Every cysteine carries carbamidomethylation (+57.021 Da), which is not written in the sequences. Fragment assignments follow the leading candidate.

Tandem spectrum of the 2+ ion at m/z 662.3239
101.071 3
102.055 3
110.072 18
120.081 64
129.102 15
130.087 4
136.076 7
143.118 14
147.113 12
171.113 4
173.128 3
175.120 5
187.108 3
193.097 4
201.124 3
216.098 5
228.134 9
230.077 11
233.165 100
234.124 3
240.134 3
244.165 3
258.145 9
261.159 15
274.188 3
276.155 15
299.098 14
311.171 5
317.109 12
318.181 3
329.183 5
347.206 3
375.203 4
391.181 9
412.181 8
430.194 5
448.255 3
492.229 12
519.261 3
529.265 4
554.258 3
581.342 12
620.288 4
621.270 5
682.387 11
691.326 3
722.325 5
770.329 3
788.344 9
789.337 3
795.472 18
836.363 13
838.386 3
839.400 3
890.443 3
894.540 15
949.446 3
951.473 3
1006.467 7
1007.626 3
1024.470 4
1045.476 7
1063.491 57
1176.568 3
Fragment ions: 147.11 is y1 +K | 276.16 is y2 +E | 391.18 is y3 +N(+0.98) | 492.23 is y4 +T | 621.27 is y5 +E | 722.33 is y6 +T | 836.36 is y7 +N | 949.45 is y8 +L | 1006.47 is y9 +G | 1063.49 is y10 +G | 1176.57 is y11 +I | 261.16 is b2 +FI | 318.18 is b3 +G | 375.20 is b4 +G | 129.10 is y1-H2O | 130.09 is y1-NH3 | 258.15 is y2-H2O | 1045.48 is y10-H2O | 233.17 is a2 | 347.21 is a4 | 143.12 is int(IG-CO) | 171.11 is int(IG) | 216.10 is int(NT) | 228.13 is int(LN) | 311.17 is int(LNT-H2O) | 329.18 is int(LNT) | 102.06 is imm. E | 120.08 is imm. F
Likeliest peptide: FIGGLNTETN(+0.98)EK
ID confidence: confident, 99%
Mods: deamidation on N10
Molecular formula: C57H90N14O22
Stretches of unproven order: none
Likely co-fragmented peptide: DNSLVLTPSHIK, charge 2, m/z 662.37; its peaks: 230.08 is b2 | 317.11 is b3 | 430.19 is b4 | 529.27 is b5 | 581.34 is y5 | 682.39 is y6 | 795.47 is y7 | 894.54 is y8 | 1007.63 is y9

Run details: The sample comes from Homo sapiens. The sample: run type: fraction series; strain: Hep3B; material: cells; health: hepatocellular carcinoma; method: Q Exactive, data-dependent LC-MS/MS; fraction: fraction 4. Spectra were acquired by HCD fragmentation.